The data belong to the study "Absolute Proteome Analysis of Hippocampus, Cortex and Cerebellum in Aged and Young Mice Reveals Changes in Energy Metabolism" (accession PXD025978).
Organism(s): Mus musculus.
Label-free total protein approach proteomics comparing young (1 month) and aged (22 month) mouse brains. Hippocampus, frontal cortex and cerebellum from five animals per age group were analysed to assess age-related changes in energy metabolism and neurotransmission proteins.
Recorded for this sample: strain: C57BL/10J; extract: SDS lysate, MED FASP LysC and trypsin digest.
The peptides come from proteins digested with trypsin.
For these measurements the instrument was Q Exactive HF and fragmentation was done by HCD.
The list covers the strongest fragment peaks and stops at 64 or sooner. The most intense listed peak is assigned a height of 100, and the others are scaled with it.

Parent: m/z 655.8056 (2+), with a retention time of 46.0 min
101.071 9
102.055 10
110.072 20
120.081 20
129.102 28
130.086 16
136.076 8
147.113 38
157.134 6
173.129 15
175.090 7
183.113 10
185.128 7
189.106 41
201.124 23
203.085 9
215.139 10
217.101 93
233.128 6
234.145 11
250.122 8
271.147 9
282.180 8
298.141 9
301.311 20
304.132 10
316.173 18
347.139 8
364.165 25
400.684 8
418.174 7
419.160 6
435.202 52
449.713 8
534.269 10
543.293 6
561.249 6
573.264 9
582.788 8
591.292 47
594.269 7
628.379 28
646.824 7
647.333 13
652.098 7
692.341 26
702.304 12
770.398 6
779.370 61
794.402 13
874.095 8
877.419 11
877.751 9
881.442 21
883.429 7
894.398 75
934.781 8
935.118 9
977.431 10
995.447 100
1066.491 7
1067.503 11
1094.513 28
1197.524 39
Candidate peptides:
1. ICVTDSTGVANCK (confidence 0.99)
Modifications: none
Elemental formula: C52H91N15O20S2
Calculated mass: 1309.6006 Da
Precursor error: -3.0 ppm
Protein: Claudin-10 (Cldn10, Q9Z0S6)
Observed mass: 1309.597 Da
Residues the ladder does not order: none
Fragment annotation: 129.102 [y1-H2O] | 130.086 [y1-NH3] | 147.113 [y1] | 173.129 [internal-VT-CO] | 175.090 [internal-CV-CO] | 183.113 [internal-VT-H2O] | 189.106 [a2] | 201.124 [internal-VT] | 203.085 [internal-CV] | 217.101 [b2] | 250.122 [y2] | 304.132 [internal-CVT] | 316.173 [b3] | 347.139 [y3-NH3] | 364.165 [y3] | 418.174 [y4-NH3] | 419.160 [internal-CVTD] | 435.202 [y4] | 534.269 [y5] | 591.292 [y6] | 692.341 [y7] | 779.370 [y8] | 894.398 [y9] | 977.431 [y10-H2O] | 995.447 [y10] | 1094.513 [y11] | 1197.524 [y12]